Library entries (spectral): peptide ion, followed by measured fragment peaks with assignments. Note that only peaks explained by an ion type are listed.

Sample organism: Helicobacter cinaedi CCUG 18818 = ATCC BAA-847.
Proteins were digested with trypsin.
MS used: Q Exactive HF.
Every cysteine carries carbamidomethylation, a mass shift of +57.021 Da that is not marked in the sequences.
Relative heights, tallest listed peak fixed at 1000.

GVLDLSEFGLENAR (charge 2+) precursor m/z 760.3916
120.081 -> 33 "Imm-F"; 129.102 -> 342 "a2"; 157.097 -> 216 "b2"; 175.119 -> 97 "y1"; 183.113 -> 31 "internal LS-H2O"
201.123 -> 107 "internal LS"; 229.118 -> 145 "internal LD"; 246.156 -> 51 "y2"; 270.181 -> 100 "b3"; 342.203 -> 31 "internal LDL"
343.172 -> 30 "y3-NH3"; 357.214 -> 47 "a4"; 360.198 -> 115 "y3"; 385.207 -> 168 "b4"; 489.241 -> 135 "y4"
602.327 -> 88 "y5"; 659.347 -> 481 "y6"; 789.387 -> 30 "y7-NH3"; 806.415 -> 525 "y7"; 935.458 -> 347 "y8"
1004.483 -> 67 "y9-H2O"; 1005.465 -> 38 "y9-NH3"; 1022.490 -> 1000 "y9"; 1135.574 -> 328 "y10"; 1232.594 -> 28 "y11-H2O"
1233.570 -> 30 "y11-NH3"; 1250.603 -> 393 "y11"; 1363.696 -> 82 "y12"
Confidence: 0.99

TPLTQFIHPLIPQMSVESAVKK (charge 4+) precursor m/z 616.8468
104.053 -> 342 "Imm-M"; 110.072 -> 267 "Imm-H"; 120.081 -> 449 "Imm-F"; 129.102 -> 747 "y1-H2O"; 147.113 -> 318 "y1"
171.113 -> 319 "a2"; 183.150 -> 291 "internal PL-CO"; 199.108 -> 272 "b2"; 211.145 -> 378 "internal PL"; 215.138 -> 414 "internal LT"
226.118 -> 683 "internal PQ"; 275.207 -> 327 "y2"; 532.346 -> 427 "y5"; 574.824 -> 437 "b10^2+"; 631.368 -> 1000 "b11^2+"
661.389 -> 752 "y6"; 760.454 -> 408 "y7"; 847.485 -> 719 "y8"; 938.503 -> 264 "b8"; 978.532 -> 437 "y9"
1261.733 -> 449 "b11"
Confidence: 0.99

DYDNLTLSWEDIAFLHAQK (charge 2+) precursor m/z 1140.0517
129.102 -> 360 "y1-H2O"; 136.076 -> 266 "Imm-Y"; 251.102 -> 663 "a2"; 279.097 -> 508 "b2"; 346.210 -> 302 "y3"
394.125 -> 361 "b3"; 483.267 -> 1000 "y4"; 508.167 -> 458 "b4"; 596.354 -> 573 "y5"; 621.249 -> 511 "b5"
704.287 -> 300 "b6-H2O"; 705.276 -> 378 "b6-NH3"; 743.424 -> 362 "y6"; 814.457 -> 477 "y7"; 927.549 -> 375 "y8"
1042.575 -> 285 "y9"; 1171.605 -> 514 "y10"; 1357.694 -> 432 "y11"; 1444.719 -> 850 "y12"; 1557.815 -> 376 "y13"
1658.846 -> 375 "y14"
Confidence: 0.99

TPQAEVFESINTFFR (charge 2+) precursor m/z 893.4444
101.071 -> 290 "Imm-Q"; 120.081 -> 98 "Imm-F"; 171.113 -> 259 "a2"; 175.119 -> 171 "y1"; 198.124 -> 77 "internal PQ-CO"
199.108 -> 142 "b2"; 200.102 -> 111 "internal QA"; 226.118 -> 452 "internal PQ"; 297.155 -> 224 "internal PQA"; 309.154 -> 136 "b3-H2O"
311.135 -> 74 "internal QAE-H2O"; 322.186 -> 70 "y2"; 327.166 -> 158 "b3"; 329.145 -> 95 "internal QAE"; 380.193 -> 99 "b4-H2O"
398.203 -> 291 "b4"; 426.197 -> 204 "internal PQAE"; 499.252 -> 63 "a5"; 509.233 -> 117 "b5-H2O"; 525.263 -> 85 "internal PQAEV"
527.245 -> 292 "b5"; 570.296 -> 89 "y4"; 598.318 -> 71 "a6"; 608.304 -> 85 "b6-H2O"; 626.315 -> 99 "b6"
684.344 -> 194 "y5"; 797.427 -> 129 "y6"; 884.459 -> 454 "y7"; 1013.503 -> 458 "y8"; 1160.574 -> 1000 "y9"
1259.641 -> 619 "y10"; 1388.683 -> 432 "y11"; 1459.723 -> 534 "y12"; 1570.750 -> 78 "y13-NH3"; 1587.774 -> 140 "y13"
Confidence: 0.99

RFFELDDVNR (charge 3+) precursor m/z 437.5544
102.055 -> 149 "Imm-E"; 120.081 -> 472 "Imm-F"; 158.092 -> 69 "y1-NH3"; 175.119 -> 284 "y1"; 201.124 -> 137 "internal LD-CO"
229.118 -> 106 "internal LD"; 231.061 -> 66 "internal DD"; 272.136 -> 135 "y2-NH3"; 276.181 -> 80 "a2"; 289.162 -> 250 "y2"
304.175 -> 155 "b2"; 388.231 -> 452 "y3"; 423.250 -> 198 "a3"; 451.246 -> 425 "b3"; 503.257 -> 465 "y4"
552.291 -> 418 "a4"; 580.288 -> 1000 "b4"; 618.286 -> 519 "y5"; 693.372 -> 119 "b5"; 731.361 -> 90 "y6"
923.424 -> 67 "b7"
Confidence: 0.99